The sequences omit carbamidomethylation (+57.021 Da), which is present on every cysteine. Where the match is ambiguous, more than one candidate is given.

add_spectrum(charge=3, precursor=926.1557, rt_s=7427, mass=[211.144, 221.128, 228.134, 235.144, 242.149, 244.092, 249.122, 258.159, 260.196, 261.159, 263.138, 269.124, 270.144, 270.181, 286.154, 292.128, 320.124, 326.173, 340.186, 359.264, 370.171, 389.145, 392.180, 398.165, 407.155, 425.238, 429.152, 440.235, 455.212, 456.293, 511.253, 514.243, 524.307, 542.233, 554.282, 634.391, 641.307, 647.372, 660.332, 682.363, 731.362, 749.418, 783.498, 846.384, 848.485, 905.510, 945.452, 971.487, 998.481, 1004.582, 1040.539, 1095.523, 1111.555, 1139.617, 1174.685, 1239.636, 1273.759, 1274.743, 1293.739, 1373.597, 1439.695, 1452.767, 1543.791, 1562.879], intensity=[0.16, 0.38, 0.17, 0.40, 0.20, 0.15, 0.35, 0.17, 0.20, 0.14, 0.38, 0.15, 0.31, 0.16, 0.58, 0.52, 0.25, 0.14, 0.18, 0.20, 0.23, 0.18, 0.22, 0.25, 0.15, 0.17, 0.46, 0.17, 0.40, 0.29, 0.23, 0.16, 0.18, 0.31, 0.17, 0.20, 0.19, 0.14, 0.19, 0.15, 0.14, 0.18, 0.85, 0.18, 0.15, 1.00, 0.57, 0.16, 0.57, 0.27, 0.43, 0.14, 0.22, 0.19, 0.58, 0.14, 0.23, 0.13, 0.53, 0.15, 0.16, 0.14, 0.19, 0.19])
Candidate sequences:
- TFITSDFMTGIPATPGNEIPVEVVLK	60%
Precursor neutral mass: 2775.445 Da
Fragment assignments: 221.13 a2 | 249.12 b2 | 260.20 y2 | 359.26 y3 | 647.37 y12++ | 783.50 y7 | 1293.74 y12 | 1562.88 y15

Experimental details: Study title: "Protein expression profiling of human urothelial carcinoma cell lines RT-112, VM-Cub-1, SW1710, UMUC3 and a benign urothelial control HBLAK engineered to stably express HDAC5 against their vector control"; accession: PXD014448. Sample: Homo sapiens. The sample: strain: VM-CUB-1; material: cultured cells; genotype: HDAC5 overexpression (lentiviral); health: urothelial carcinoma; medium: DMEM GlutaMAX with 10% fetal calf serum. Proteins were proteolysed with trypsin. Fragmentation was carried out by HCD, with Q Exactive as the instrument.